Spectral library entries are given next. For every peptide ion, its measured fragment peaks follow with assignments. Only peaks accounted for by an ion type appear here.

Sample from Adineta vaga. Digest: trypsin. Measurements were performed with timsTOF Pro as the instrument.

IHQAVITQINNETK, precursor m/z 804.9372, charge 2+
1608.873=100 = p
1495.795=13 = y13
662.396=10 = b6
549.320=9 = b5
1230.659=8 = y11
947.469=7 = y8
1358.724=7 = y12
379.212=7 = b3
450.248=4 = b4
521.323=4 = a5
605.293=3 = y5
679.868=3 = y12^2
251.152=3 = b2
718.370=3 = y6
1159.637=2 = y10
891.511=2 = b8
828.409=2 = y7-H2O
670.865=2 = y12-H2O^2
1341.704=2 = y12-NH3
1004.582=1 = b9
846.436=1 = y7
Reliability: confident